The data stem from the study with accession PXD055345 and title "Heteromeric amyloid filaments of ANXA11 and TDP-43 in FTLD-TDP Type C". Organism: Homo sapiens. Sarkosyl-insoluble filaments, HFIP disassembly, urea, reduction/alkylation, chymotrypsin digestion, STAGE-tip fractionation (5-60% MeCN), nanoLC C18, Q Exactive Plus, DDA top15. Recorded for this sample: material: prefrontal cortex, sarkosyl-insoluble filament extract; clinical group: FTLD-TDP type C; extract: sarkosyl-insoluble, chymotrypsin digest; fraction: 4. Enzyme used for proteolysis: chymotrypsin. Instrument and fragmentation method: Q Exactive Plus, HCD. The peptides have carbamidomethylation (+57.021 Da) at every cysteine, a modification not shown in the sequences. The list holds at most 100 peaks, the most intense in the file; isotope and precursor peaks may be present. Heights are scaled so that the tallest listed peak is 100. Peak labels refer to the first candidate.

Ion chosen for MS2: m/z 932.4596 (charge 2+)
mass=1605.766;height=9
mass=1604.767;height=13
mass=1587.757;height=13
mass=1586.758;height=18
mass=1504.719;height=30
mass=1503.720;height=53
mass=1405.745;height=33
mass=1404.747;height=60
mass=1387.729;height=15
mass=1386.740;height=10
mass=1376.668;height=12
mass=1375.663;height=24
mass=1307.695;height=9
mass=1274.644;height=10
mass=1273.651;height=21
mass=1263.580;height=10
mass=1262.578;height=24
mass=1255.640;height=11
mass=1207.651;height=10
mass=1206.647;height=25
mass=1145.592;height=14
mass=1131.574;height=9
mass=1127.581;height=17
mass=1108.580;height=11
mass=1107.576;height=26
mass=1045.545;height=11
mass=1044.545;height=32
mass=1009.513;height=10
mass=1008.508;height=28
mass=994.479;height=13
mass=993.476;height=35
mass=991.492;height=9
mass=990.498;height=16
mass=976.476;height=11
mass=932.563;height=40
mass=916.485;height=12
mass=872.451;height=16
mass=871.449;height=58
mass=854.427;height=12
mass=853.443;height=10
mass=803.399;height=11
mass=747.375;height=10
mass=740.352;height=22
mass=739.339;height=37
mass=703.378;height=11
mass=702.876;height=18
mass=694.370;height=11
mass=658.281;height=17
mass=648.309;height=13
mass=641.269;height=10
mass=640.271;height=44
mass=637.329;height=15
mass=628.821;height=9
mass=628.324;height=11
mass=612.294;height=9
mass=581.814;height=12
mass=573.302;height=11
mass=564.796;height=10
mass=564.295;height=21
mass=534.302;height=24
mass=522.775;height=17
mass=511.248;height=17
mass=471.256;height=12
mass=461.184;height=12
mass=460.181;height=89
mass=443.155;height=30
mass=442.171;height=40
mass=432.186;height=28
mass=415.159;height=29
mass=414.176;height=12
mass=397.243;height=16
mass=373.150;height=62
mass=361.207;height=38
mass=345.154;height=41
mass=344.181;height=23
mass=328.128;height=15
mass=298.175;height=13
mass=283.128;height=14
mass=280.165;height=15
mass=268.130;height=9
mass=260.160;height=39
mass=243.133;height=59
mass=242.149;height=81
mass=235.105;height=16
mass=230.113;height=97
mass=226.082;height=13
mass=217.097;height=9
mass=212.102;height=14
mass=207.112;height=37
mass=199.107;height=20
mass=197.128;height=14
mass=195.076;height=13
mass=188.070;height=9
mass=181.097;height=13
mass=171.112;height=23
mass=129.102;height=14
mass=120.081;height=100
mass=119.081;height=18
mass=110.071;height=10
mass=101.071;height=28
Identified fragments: y2+ at 260.160, y3+ at 361.207, y8+ at 871.449, y9+ at 1008.508, y10+ at 1107.576, y11+ at 1206.647, y12+ at 1307.695, y13+ at 1404.747, y13++ at 702.876, b2+ at 226.082, b3+ at 373.150, b4+ at 460.181, b6+ at 658.281, b9+ at 993.476, b12+ at 1262.578, b13+ at 1375.663, b14+ at 1503.720, b15+ at 1604.767, y2-H2O+ at 242.149, y2-NH3+ at 243.133, y3-NH3+ at 344.181, y4-H2O+ at 471.256, y8-H2O+ at 853.443, y8-NH3+ at 854.427, y9-H2O+ at 990.498, y13-H2O+ at 1386.740, y13-NH3+ at 1387.729, y13-NH3++ at 694.370, b4-H2O+ at 442.171, b4-NH3+ at 443.155, b6-H2O+ at 640.271, b7-H2O+ at 739.339, b15-H2O+ at 1586.758, a3+ at 345.154, a4+ at 432.186, int(PT-CO) at 171.112, int(PT-H2O) at 181.097, int(PT) at 199.107, int(FS-CO) at 207.112, int(QT-H2O) at 212.102, int(FS-H2O) at 217.097, int(QT) at 230.113, int(FS) at 235.105, int(PTV-H2O) at 280.165, int(PTV) at 298.175, int(PTVV) at 397.243, int(PGDLQ) at 511.248, int(PTVVH) at 534.302, int(PGDLQT) at 612.294, imm. Q at 101.071, imm. H at 110.071, imm. F at 120.081, b4+ iso1 at 461.184, b6-H2O+ iso1 at 641.269, y13++ iso1 at 703.378, y8+ iso1 at 872.451, b9+ iso1 at 994.479, y9+ iso1 at 1009.513, y10+ iso1 at 1108.580, y11+ iso1 at 1207.651, b12+ iso1 at 1263.580, b13+ iso1 at 1376.668, y13+ iso1 at 1405.745, b14+ iso1 at 1504.719, b15-H2O+ iso1 at 1587.757, b15+ iso1 at 1605.766
Ranked matches: {"(pyro)-QNFSPTVVHPGDLQTQL": "highly likely, 90%"}
Monoisotopic mass: 1862.9163 Da
Backbone bonds with an ion: 12 of 16
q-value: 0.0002
Source protein: AP-2 complex subunit alpha-1 (AP2A1, O95782)
Residues: 789-805
Taxon: Homo sapiens
Order not fixed by the main ion series: Q1-N2, P10-D12, Q16-L17